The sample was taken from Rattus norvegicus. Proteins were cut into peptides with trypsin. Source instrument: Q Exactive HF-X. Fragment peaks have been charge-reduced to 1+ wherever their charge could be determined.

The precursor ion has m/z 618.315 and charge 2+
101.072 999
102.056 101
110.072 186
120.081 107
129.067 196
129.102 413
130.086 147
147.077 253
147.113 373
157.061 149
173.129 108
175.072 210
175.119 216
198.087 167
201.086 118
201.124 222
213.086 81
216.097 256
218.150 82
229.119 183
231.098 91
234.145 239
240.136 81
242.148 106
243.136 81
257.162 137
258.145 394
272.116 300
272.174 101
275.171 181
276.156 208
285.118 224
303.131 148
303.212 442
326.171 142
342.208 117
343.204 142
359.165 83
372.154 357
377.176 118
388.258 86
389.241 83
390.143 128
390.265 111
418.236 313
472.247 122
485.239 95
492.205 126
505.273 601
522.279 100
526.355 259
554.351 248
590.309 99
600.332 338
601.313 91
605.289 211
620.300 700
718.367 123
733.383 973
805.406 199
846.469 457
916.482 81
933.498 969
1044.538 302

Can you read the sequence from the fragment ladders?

The 2+ precursor at m/z 618.315 corresponds to a neutral mass of 1234.615 Da.

y ions: C-terminus first, starting mass water plus a proton (19.018):
y1 147.113: +128.095 = K
y2 275.171: +128.058 = Q
y 620.300: +345.129 = residues left unassigned
y 733.383: +113.083 = L/I
y 846.469: +113.086 = L/I
y 933.498: +87.029 = S
Step from the final y ion to the whole peptide (MH+): 302.12 = residues left unassigned

From a start of one proton (1.007), the b ions read from the N-terminal end:
b2 175.072: +174.065 = tentatively S + S
b3 303.131: +128.059 = Q

So far the sequence reads [174.065]QSLL[345.129]QK, with masses in place of the unread parts. L = Leu or Ile.

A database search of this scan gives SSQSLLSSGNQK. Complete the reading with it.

SS accounts for the 174.065 gap (calc. 174.064).
SSGN accounts for the 345.129 gap (calc. 345.128).
Calculated mass 1234.615 Da; observed 1234.615 Da.

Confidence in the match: near certain
Fragment ions:
- imm Q, 101.072
- y1-18, 129.102
- y1-17, 130.086
- a2, 147.077
- y1, 147.113
- b2-18, 157.061
- internal SL-28, 173.129
- b2, 175.072
- internal SQ-18, 198.087
- internal SL, 201.124
- internal SQ, 216.097
- y2-18, 257.162
- y2-17, 258.145
- y2, 275.171
- b3-18, 285.118
- b3, 303.131
- b4-18, 372.154
- b5-18, 485.239
- y10-18(2+), 522.279
- y6, 620.300
- y7, 733.383
- y8, 846.469
- y9-17, 916.482
- y9, 933.498
- y10-17, 1044.538